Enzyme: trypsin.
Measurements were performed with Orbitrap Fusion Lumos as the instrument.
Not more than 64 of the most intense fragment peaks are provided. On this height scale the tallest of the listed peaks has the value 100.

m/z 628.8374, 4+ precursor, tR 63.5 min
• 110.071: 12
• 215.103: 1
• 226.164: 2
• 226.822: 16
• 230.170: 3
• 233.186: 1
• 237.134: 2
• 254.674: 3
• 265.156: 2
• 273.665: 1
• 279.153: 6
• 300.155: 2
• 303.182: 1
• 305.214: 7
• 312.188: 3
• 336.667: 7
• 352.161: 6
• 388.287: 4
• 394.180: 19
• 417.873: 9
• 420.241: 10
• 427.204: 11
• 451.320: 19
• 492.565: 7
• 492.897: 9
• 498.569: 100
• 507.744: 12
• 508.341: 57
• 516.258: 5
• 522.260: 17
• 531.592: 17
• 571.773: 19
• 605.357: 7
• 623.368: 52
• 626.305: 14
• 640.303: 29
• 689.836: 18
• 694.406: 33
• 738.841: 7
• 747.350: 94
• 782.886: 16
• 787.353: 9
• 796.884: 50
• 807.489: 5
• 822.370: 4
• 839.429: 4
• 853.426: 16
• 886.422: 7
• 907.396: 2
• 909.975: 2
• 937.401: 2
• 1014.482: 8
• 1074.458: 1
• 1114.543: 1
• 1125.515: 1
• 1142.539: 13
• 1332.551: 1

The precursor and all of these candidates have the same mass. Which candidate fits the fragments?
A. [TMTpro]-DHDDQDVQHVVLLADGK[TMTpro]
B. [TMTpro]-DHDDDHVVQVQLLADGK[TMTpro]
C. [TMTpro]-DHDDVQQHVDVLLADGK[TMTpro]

C; [TMTpro]-DHDDVQQHVDVLLADGK[TMTpro]. b and y ions matched to peaks: 19 for A, 17 for B and 27 for C.

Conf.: 0.99
Fragment annotation:
m/z 451.320: y1
m/z 226.164: y1^2
m/z 508.341: y2
m/z 254.674: y2^2
m/z 623.368: y3
m/z 312.188: y3^2
m/z 694.406: y4
m/z 807.489: y5
m/z 420.241: b1
m/z 279.153: b2^2
m/z 336.667: b3^2
m/z 787.353: b4
m/z 394.180: b4^2
m/z 886.422: b5
m/z 1014.482: b6
m/z 507.744: b6^2
m/z 1142.539: b7
m/z 571.773: b7^2
m/z 640.303: b8^2
m/z 427.204: b8^3
m/z 689.836: b9^2
m/z 747.350: b10^2
m/z 498.569: b10^3
m/z 796.884: b11^2
m/z 531.592: b11^3
m/z 853.426: b12^2
m/z 909.975: b13^2
m/z 605.357: y3-18
m/z 303.182: y3-18^2
m/z 1125.515: b7-17
m/z 738.841: b10-17^2
m/z 1114.543: a7
m/z 215.103: int(DV)
m/z 237.134: int(HV)
m/z 300.155: int(LAD)
m/z 352.161: int(HVD)
m/z 110.071: H immonium
m/z 305.214: whole tag